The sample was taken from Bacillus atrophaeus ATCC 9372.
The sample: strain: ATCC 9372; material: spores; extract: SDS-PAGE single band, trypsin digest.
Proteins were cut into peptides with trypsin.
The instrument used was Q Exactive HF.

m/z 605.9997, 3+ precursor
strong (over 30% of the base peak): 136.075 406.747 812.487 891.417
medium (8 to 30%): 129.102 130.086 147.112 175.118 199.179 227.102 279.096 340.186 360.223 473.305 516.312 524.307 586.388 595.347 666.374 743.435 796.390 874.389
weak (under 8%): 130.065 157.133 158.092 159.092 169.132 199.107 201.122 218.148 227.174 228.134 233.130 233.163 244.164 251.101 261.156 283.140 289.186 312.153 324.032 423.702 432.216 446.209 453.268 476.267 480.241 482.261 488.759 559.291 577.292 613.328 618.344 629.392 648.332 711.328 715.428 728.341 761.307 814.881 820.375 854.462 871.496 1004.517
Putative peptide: YDGKIENALPEILAAAK
Conf.: high, 99%
Lower-ranked matches: none
Calculated mass: 1814.9778 Da | Mass error: -0.3 ppm | Backbone bonds with an ion: 12 of 16 | Protein's organism: Bacillus atrophaeus | Precursor neutral mass: 1814.977 Da | Order not shown by the fragments: Y1-D2, G3-I5, E6-N7
Identified fragments: 129.10 (y1-H2O) | 130.09 (y1-NH3) | 136.08 (imm(Y)) | 147.11 (y1) | 199.11 (int(PE-CO)) | 199.18 (int(IL-CO)) | 201.12 (y2-NH3) | 218.15 (y2) | 227.10 (int(PE)) | 227.17 (int(IL)) | 251.10 (a2) | 279.10 (b2) | 289.19 (y3) | 340.19 (int(LPE)) | 360.22 (y4) | 406.75 (y8++) | 446.21 (b8++) | 453.27 (int(LPEI)) | 473.31 (y5) | 524.31 (int(PEILA)) | 559.29 (b5-H2O) | 577.29 (b5) | 586.39 (y6) | 715.43 (y7) | 812.49 (y8) | 820.38 (b7) | 874.39 (b8-NH3) | 891.42 (b8) | 1004.52 (b9)